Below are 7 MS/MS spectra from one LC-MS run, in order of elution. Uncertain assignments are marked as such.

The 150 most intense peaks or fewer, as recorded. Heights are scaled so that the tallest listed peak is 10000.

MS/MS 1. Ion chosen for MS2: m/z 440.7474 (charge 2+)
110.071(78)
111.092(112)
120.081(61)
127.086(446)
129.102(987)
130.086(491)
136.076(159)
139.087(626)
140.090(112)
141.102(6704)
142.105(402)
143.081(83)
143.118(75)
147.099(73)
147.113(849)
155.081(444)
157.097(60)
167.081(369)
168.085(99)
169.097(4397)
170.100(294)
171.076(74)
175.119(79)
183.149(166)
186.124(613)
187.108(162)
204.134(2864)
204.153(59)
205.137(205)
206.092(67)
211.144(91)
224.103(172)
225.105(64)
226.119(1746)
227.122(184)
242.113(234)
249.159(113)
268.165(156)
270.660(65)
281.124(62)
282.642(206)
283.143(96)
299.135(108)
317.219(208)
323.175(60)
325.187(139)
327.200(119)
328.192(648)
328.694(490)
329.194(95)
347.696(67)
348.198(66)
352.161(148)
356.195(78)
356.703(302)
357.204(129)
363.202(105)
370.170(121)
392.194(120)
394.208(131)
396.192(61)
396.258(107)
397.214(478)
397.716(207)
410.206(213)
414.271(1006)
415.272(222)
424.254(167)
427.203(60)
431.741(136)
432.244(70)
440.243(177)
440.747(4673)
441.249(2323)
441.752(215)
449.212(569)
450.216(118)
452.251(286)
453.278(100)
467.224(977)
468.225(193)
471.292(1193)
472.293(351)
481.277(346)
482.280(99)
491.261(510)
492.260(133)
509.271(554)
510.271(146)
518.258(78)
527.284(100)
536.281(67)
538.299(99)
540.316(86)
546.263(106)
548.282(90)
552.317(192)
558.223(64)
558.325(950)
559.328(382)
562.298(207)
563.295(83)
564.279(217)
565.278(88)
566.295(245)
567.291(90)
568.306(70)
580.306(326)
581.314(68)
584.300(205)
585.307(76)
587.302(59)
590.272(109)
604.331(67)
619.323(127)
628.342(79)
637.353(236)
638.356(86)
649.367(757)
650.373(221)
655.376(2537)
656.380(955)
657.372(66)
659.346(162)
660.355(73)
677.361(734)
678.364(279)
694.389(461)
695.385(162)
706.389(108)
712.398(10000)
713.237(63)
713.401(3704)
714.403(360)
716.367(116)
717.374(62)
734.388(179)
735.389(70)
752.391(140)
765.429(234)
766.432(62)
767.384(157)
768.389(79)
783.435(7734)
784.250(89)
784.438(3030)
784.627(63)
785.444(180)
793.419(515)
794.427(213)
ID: PAGPSGPIGK
Confidence: 99%
Other contenders: -
Formula: C39H65N11O12
Protein match: Collagen alpha-2(I) chain (Col1a2, P02466)
Observed mass: 879.480 Da
Order not shown by the fragments: none
Matched peaks:
int. GP-CO 127.086
y1-H2O 129.102
y1-NH3 130.086
a2 141.102
a2 M+1 142.105
y1 147.113
int. GP 155.081
b2 169.097
b2 M+1 170.100
int. PI-CO 183.149
y2-H2O 186.124
y2-NH3 187.108
y2 204.134
y2 M+1 205.137
int. PI 211.144
int. GPS-H2O 224.103
int. GPS-H2O M+1 225.105
b3 226.119
b3 M+1 227.122
int. GPS 242.113
int. GPI 268.165
y6-H2O++ 270.660
int. GPSG 299.135
y3 317.219
b4 323.175
int. GPIG 325.187
y7++ 328.192
y7++ M+1 328.694
y7++ M+2 329.194
y8-H2O++ 347.696
y8++ 356.703
y8++ M+1 357.204
b5-H2O 392.194
y4-H2O 396.258
b5 410.206
y4 414.271
y4 M+1 415.272
parent-H2O++ 431.741
parent-H2O++ M+1 432.244
parent++ 440.747
parent++ M+1 441.249
parent++ M+2 441.752
b6-H2O 449.212
b6-H2O M+1 450.216
int. PSGPI 452.251
b6 467.224
b6 M+1 468.225
y5 471.292
y5 M+1 472.293
int. PSGPIG 509.271
int. PSGPIG M+1 510.271
a7 536.281
y6-H2O 540.316
b7-H2O 546.263
y6 558.325
y6 M+1 559.328
b7 564.279
b7 M+1 565.278
a8 649.367
a8 M+1 650.373
y7 655.376
y7 M+1 656.380
b8-H2O 659.346
b8-H2O M+1 660.355
b8 677.361
b8 M+1 678.364
y8-H2O 694.389
a9 706.389
y8 712.398
y8 M+1 713.401
y8 M+2 714.403
b9-H2O 716.367
b9-H2O M+1 717.374
b9 734.388
b9 M+1 735.389
y9-H2O 765.429
y9-H2O M+1 766.432
y9 783.435
y9 M+1 784.438
y9 M+2 785.444

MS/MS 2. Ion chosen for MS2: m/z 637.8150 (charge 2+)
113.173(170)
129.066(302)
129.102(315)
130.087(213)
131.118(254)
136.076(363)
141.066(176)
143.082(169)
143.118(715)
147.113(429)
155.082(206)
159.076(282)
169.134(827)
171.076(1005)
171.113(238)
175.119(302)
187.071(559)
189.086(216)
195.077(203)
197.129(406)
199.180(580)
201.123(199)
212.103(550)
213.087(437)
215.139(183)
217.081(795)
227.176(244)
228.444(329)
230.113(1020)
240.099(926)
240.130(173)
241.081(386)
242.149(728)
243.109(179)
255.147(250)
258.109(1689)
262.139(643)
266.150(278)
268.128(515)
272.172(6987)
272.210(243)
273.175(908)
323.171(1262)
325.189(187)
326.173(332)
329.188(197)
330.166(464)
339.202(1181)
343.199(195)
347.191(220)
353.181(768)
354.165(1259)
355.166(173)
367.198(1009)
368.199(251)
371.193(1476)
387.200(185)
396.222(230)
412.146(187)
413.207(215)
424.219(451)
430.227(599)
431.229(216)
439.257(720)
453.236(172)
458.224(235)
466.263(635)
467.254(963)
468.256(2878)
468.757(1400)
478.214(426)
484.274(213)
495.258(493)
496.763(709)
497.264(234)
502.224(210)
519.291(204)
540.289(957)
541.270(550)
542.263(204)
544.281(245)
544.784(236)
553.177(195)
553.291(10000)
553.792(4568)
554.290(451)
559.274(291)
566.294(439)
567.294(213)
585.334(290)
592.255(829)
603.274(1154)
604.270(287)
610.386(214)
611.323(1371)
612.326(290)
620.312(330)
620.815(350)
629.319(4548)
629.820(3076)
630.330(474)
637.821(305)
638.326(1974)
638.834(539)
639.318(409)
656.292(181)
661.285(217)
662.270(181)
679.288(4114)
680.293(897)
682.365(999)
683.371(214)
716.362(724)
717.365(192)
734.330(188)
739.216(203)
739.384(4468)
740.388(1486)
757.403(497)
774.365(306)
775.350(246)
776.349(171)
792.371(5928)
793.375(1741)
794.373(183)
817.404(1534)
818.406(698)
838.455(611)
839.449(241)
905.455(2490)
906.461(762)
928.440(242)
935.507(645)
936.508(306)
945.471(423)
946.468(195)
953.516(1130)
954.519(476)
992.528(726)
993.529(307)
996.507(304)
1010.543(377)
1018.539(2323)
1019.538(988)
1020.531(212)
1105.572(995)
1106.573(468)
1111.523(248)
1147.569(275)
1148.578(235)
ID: TDLQTITN[+0.9840]DPR
Confidence: 98%
Other contenders: -
Formula: C52H87N15O22
Observed mass: 1273.615 Da
Order not shown by the fragments: T1-D2
Matched peaks:
y1 175.119
a2 189.086
b2 217.081
y2-NH3 255.147
y2 272.172
y2 M+1 273.175
b3 330.166
y3 387.200
a4 430.227
a4 M+1 431.229
b4 458.224
y4 502.224
b5 559.274
y5 603.274
y6 716.362
y6 M+1 717.365
y7 817.404
y7 M+1 818.406
y8-NH3 928.440
y8 945.471
y8 M+1 946.468

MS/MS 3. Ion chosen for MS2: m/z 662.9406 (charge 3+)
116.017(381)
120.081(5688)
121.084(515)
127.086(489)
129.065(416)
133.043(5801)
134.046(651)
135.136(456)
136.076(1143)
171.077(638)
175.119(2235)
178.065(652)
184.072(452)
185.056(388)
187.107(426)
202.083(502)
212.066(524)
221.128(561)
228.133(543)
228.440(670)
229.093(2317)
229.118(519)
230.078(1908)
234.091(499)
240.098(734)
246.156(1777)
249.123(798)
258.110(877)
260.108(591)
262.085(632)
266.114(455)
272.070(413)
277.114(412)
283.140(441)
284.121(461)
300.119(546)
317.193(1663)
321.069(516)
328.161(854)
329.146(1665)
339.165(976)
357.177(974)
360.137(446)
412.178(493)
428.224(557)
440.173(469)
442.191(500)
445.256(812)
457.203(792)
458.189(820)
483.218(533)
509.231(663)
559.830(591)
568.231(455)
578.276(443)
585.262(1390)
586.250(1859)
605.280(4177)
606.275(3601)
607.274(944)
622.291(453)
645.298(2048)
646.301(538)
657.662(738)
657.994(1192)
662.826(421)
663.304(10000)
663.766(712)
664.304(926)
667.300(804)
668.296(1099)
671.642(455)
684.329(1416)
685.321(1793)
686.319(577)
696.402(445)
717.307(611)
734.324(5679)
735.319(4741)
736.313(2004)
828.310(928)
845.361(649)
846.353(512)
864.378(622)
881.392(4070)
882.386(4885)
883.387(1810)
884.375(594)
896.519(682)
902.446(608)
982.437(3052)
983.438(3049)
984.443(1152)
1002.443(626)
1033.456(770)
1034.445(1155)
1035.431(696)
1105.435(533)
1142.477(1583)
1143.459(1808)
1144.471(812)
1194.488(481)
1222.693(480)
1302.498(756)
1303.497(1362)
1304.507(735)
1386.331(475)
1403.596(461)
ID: N[+0.9840]NVEQVC[+57.0215]C[+57.0215]TFEC[+57.0215]QAAR
Confidence: 50%
Other contenders: NN[+0.9840]VEQVC[+57.0215]C[+57.0215]TFEC[+57.0215]QAAR (30%); NNVEQ[+0.9840]VC[+57.0215]C[+57.0215]TFEC[+57.0215]QAAR (10%); something else (10%)
Protein match: Collagen alpha-1(VI) chain (Col6a1, D3ZUL3)
Observed mass: 1985.800 Da
Matched peaks for the leading candidate:
Imm-F 120.081
Imm-F M+1 121.084
Imm-C(cam) 133.043
Imm-C(cam) M+1 134.046
y1 175.119
a2 202.083
b2-H2O 212.066
int. TF-CO 221.128
int. QV 228.133
int. VE 229.118
b2 230.078
int. C[+57.0215]T-CO 234.091
int. EQ-H2O 240.098
y2 246.156
int. TF 249.123
int. EQ 258.110
int. VC[+57.0215] 260.108
int. C[+57.0215]T 262.085
y3 317.193
int. C[+57.0215]C[+57.0215] 321.069
b3 329.146
int. VEQ-H2O 339.165
int. VEQ 357.177
y4-NH3 428.224
b4-H2O 440.173
y4 445.256
b4 458.189
y8-NH3++ 483.218
b5-H2O 568.231
b5 586.250
y5 605.280
b6-H2O 667.300
b6-NH3 668.296
b6 685.321
b6 M+1 686.319
y6-NH3 717.307
y6 734.324
b7-NH3 828.310
b7 845.361
y7-NH3 864.378
y7 881.392
y8 982.437
y8 M+1 983.438
y8 M+2 984.443
y9 1142.477
y10 1302.498

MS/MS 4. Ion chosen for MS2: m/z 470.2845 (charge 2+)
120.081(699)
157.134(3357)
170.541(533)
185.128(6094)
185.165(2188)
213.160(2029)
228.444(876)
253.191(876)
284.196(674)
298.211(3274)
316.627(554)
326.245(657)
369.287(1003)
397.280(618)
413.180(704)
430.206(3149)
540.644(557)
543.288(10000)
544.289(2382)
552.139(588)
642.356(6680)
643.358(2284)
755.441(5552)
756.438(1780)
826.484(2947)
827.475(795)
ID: IALVIT[-18.0106]DGR
Confidence: 55%
Other contenders: IALVITD[-18.0106]GR (30%); something else (15%)
Observed mass: 938.554 Da
Matched peaks for the leading candidate:
a2 157.134
b2 185.128
int. LV-CO 185.165
int. LV 213.160
int. ALV 284.196
b3 298.211
int. LVI 326.245
a4 369.287
b4 397.280
y4-NH3 413.180
y4 430.206
y5 543.288
y5 M+1 544.289
y6 642.356
y6 M+1 643.358
y7 755.441
y7 M+1 756.438
y8 826.484

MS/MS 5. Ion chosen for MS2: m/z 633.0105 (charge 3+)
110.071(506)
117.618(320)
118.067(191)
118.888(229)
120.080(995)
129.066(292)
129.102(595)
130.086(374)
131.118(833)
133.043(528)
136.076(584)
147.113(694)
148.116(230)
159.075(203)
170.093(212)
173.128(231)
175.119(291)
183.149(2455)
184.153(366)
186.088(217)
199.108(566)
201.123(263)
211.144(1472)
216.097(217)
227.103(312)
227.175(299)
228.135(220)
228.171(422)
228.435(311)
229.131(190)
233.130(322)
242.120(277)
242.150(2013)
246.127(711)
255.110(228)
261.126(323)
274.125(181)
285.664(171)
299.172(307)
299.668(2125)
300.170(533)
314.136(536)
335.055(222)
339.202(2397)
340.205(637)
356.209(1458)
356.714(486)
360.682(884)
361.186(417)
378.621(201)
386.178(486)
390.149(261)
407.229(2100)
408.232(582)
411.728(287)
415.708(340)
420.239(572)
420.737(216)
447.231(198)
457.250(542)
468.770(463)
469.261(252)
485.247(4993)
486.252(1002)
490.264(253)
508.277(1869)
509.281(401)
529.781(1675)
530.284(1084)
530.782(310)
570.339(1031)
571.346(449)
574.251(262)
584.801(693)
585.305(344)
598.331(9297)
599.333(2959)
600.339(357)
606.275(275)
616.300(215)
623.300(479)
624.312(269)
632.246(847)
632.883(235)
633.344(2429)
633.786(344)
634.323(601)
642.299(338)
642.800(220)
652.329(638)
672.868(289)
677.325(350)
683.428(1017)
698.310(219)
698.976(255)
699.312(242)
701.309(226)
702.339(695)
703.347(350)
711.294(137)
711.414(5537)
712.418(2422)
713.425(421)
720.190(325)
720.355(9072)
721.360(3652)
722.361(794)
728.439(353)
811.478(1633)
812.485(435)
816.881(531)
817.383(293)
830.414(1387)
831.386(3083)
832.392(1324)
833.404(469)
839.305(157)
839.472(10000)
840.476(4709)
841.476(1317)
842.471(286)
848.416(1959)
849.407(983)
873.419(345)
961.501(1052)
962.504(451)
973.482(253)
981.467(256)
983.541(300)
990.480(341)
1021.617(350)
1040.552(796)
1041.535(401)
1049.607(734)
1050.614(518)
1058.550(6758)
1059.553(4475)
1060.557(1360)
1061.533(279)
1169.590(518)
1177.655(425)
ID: RN[+0.9840]NVILQPLQPDTPYK
Confidence: 80%
Other contenders: RNN[+0.9840]VILQPLQPDTPYK (20%)
Protein match: Collagen type XII alpha 1 chain (Col12a1, A0A0G2KAJ7)
Observed mass: 1896.010 Da
Matched peaks for the leading candidate:
y1-H2O 129.102
y1-NH3 130.086
Imm-Y 136.076
y1 147.113
int. PL-CO 183.149
int. PL-CO M+1 184.153
int. TP 199.108
int. PL 211.144
int. IL 227.175
int. PY-CO 233.130
int. LQ 242.150
y4-NH3++ 246.127
b2-NH3 255.110
int. PY 261.126
b5++ 299.668
b5++ M+1 300.170
int. PDT 314.136
int. LQP 339.202
int. LQP M+1 340.205
b6++ 356.209
b6++ M+1 356.714
y6++ 360.682
y6++ M+1 361.186
b3 386.178
y3 407.229
y3 M+1 408.232
b7-NH3++ 411.728
y7-H2O++ 415.708
b7++ 420.239
b7++ M+1 420.737
a4 457.250
b8++ 468.770
b4 485.247
b4 M+1 486.252
y4-H2O 490.264
y4 508.277
y4 M+1 509.281
y9++ 529.781
y9++ M+1 530.284
y9++ M+2 530.782
a5 570.339
a5 M+1 571.346
int. PDTPY 574.251
y10-H2O++ 584.801
y10-H2O++ M+1 585.305
b5 598.331
b5 M+1 599.333
b5 M+2 600.339
y5-NH3 606.275
y5 623.300
int. PLQPDT 652.329
y6-H2O 702.339
y6-H2O M+1 703.347
b6 711.414
b6 M+1 712.418
b6 M+2 713.425
y6 720.355
y6 M+1 721.360
y6 M+2 722.361
a7 811.478
a7 M+1 812.485
y7-H2O 830.414
y7-NH3 831.386
y7-NH3 M+1 832.392
b7 839.472
b7 M+1 840.476
b7 M+2 841.476
y7 848.416
y8 961.501
y8 M+1 962.504
a9 1021.617
y9-H2O 1040.552
y9-NH3 1041.535
b9 1049.607
b9 M+1 1050.614
y9 1058.550
y9 M+1 1059.553
y9 M+2 1060.557
y10-NH3 1169.590
b10 1177.655

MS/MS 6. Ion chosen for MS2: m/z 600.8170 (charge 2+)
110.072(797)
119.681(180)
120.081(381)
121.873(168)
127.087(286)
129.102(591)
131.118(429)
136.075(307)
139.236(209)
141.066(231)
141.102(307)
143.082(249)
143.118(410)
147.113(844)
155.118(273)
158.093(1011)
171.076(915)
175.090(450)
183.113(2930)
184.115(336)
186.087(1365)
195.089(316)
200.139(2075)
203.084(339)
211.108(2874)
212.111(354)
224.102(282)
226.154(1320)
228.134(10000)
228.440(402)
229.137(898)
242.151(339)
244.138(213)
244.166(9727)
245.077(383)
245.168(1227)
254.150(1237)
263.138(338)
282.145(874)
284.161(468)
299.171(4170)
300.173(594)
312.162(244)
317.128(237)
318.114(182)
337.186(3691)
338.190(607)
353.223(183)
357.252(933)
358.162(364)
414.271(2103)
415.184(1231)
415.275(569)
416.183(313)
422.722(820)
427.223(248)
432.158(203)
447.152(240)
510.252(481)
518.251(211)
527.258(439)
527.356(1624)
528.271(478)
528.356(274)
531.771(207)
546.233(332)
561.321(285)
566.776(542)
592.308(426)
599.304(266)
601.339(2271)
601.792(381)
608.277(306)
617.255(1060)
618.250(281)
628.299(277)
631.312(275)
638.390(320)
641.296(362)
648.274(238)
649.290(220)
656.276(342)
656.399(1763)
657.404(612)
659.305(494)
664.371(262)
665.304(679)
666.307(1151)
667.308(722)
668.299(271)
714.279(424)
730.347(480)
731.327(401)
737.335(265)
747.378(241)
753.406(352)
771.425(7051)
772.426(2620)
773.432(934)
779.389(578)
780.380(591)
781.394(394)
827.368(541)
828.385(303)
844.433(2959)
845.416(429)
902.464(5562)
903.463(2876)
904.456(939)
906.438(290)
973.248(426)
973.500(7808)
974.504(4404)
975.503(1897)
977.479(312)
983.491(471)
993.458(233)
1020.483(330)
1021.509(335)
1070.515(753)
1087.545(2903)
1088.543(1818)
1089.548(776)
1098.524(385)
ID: LNAMDEIGLPK
Confidence: 99%
Other contenders: -
Formula: C52H89N13O17S
Protein match: IQ motif containing GTPase activating protein 1 (Iqgap1, A0A8I6AJK7)
Observed mass: 1199.619 Da
Order not shown by the fragments: none
Matched peaks:
y1-H2O 129.102
y1 147.113
int. NA-CO 158.093
int. AM-CO 175.090
int. NA 186.087
a2 200.139
int. AM 203.084
b2-NH3 211.108
b2-NH3 M+1 212.111
y2-H2O 226.154
b2 228.134
b2 M+1 229.137
y2 244.166
int. DE 245.077
y2 M+1 245.168
b3-NH3 282.145
b3 299.171
b3 M+1 300.173
int. NAM 317.128
int. AMD 318.114
y3 357.252
int. DEI 358.162
y4 414.271
int. DEIG 415.184
y4 M+1 415.275
int. DEIG M+1 416.183
int. NAMD 432.158
int. AMDE 447.152
y5 527.356
y5 M+1 528.356
parent-NH3++ 592.308
y6-H2O 638.390
b6-H2O 656.276
y6 656.399
y6 M+1 657.404
y7 771.425
y7 M+1 772.426
y7 M+2 773.432
b8-NH3 827.368
y8 902.464
y8 M+1 903.463
y9 973.500
y9 M+1 974.504
y9 M+2 975.503
y10-NH3 1070.515
y10 1087.545
y10 M+1 1088.543
y10 M+2 1089.548

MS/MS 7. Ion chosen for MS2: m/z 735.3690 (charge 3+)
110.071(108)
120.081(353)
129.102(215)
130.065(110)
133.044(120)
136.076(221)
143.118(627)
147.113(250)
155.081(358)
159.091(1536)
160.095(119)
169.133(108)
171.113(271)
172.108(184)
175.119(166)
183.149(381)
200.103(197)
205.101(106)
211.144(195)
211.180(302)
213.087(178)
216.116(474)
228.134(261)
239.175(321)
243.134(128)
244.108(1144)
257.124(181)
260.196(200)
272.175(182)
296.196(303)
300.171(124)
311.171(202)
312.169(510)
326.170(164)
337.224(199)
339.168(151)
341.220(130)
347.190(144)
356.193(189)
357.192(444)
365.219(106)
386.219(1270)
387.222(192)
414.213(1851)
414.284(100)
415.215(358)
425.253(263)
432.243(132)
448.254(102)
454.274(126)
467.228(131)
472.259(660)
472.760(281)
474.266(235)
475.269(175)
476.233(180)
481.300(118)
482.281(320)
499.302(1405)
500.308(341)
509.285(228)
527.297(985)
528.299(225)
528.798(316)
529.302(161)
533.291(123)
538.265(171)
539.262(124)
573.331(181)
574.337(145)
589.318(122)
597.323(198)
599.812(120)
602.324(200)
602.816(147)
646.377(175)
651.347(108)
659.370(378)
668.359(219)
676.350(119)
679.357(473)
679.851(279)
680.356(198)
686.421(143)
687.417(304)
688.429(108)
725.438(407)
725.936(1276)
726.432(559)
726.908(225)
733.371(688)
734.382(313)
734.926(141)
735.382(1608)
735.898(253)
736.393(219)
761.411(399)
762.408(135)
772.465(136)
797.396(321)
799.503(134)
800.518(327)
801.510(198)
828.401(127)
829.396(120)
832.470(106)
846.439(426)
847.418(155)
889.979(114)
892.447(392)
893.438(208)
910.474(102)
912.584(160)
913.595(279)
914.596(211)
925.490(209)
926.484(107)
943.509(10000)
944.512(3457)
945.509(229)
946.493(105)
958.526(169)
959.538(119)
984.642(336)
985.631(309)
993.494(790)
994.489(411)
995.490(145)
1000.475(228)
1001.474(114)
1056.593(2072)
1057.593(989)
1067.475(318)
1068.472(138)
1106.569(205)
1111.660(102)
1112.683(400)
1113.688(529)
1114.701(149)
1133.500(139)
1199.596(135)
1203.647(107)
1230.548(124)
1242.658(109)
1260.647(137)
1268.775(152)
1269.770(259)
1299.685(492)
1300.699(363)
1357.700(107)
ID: LSLVC[+57.0215]DSAPGPITMDLTGDLK at M+1
Confidence: 90%
Other contenders: -
Formula: C94H159N23O33S2
Protein match: Rho GDP dissociation inhibitor beta (Arhgdib, A0A8I5ZXI2)
Observed mass: 2203.085 Da (M+1 peak)
Order not shown by the fragments: L1-A8, G18-D19
Matched peaks:
y1-H2O 129.102
Imm-C(cam) 133.044
y1 147.113
y2 260.196
b3-H2O 296.196
y4 432.243
y5 533.291
y11++ 602.324
y6 646.377
y13++ 679.357
y7 761.411
y7 M+1 762.408
b8-H2O 828.401
y8 892.447
y9 993.494
y9 M+1 994.489
y9 M+2 995.490
b10 1000.475
b10 M+1 1001.474
y10 1106.569
y11 1203.647
y12-H2O 1242.658
y12 1260.647
y13 1357.700

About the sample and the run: The sample derives from Rattus norvegicus. The study profiles the proteins in two decellularized rat-derived scaffolds to judge their capacity to induce vascular regeneration as vascular grafts. It compares a decellularized polycaprolactone fiber skeleton reinforced biotube with decellularized thoracic artery using label-free proteomics. Decellularized scaffolds trypsin-digested; peptides separated on EASY-nLC 1000 nano-UHPLC, NSI ionization, analysed label-free (4D) on Orbitrap Exploris 480. Sample conditions: material: decellularized polycaprolactone fiber reinforced biotube. Digestion of the proteins employed trypsin. Fragmentation = HCD.